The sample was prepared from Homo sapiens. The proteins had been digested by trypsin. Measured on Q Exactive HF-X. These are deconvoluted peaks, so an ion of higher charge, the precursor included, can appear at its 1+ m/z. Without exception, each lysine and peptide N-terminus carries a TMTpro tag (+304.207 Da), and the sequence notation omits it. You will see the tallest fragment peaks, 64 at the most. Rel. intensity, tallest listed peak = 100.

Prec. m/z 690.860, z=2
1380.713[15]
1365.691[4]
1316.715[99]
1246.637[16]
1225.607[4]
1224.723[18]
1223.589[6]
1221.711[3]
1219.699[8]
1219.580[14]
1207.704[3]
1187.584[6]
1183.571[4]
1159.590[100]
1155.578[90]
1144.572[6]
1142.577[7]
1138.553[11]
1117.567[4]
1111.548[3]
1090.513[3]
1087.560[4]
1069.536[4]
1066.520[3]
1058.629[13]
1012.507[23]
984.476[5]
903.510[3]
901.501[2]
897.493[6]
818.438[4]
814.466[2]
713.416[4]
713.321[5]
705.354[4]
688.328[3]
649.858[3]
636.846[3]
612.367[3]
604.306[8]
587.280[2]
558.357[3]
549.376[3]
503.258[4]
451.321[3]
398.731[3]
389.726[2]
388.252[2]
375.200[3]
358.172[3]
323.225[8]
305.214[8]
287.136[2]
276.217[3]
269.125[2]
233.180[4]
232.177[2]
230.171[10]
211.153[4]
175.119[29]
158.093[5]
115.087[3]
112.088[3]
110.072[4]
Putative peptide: E[-18.0106]M[+15.9949]LTTQAER [toss-up, 40%]
Annotation: imm. R-NH3 at 112.09, y1-NH3 at 158.09, y1 at 175.12, y2-NH3 at 287.14, tag ion at 305.21, y3-NH3 at 358.17, y3 at 375.20, a1 at 388.25, y4 at 503.26, y5-NH3 at 587.28, y5 at 604.31, b3-CH4SO at 612.37, y6-NH3 at 688.33, y6 at 705.35, b4-CH4SO at 713.42, b5-CH4SO at 814.47, y7 at 818.44, precursor at 1380.71